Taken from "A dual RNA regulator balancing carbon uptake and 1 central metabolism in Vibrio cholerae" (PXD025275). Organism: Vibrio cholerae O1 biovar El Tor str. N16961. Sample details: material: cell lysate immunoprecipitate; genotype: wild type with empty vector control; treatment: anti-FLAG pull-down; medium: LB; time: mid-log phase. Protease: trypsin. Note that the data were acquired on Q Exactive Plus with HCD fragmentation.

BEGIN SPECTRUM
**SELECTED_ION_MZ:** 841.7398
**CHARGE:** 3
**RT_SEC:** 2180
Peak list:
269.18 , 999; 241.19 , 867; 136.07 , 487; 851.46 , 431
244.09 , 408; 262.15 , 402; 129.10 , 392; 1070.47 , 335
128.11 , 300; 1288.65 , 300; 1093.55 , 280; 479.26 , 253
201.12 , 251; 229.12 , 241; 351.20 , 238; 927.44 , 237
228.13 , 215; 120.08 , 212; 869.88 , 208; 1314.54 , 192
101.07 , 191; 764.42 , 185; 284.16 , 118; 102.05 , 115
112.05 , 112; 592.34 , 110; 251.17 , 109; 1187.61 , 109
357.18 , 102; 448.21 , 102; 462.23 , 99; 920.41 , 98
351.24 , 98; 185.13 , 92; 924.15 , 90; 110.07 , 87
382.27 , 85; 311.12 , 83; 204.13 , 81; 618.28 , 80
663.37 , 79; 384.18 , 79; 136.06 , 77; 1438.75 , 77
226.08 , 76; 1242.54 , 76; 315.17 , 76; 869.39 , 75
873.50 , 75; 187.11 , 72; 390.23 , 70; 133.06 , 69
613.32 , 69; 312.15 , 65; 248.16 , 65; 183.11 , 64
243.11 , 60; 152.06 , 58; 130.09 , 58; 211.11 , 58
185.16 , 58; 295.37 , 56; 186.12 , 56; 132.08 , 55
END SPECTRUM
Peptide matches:
#1 DQLNFQNNDELVNQSTAIQFGK, 0.90
Monoisotopic mass: 2522.2037 Da | Share of listed intensity explained: 34% | Protein: Penicillin-binding protein activator LpoB (VC_1894, Q9KQV4) | Species: Vibrio cholerae | Precursor neutral mass: 2522.198 Da | Stretches of unproven order: D1-Q2, N4-F5, Q6-V12, N13-Q14, G21-K22
Peaks accounted for:
y_8 851.46
b_2 244.09
y_1-H2O 129.10
y_10 1093.55
y_4 479.26
y_3 351.20
imm F 120.08
b_11-NH3 1314.54
imm Q 101.07
y_7 764.42
imm E 102.05
y_5 592.34
b_3 357.18
y_4-NH3 462.23
y_2 204.13
b_5 618.28
y_6 663.37
b_2-H2O 226.08
y_2-NH3 187.11
y_1-NH3 130.09
y_2-H2O 186.12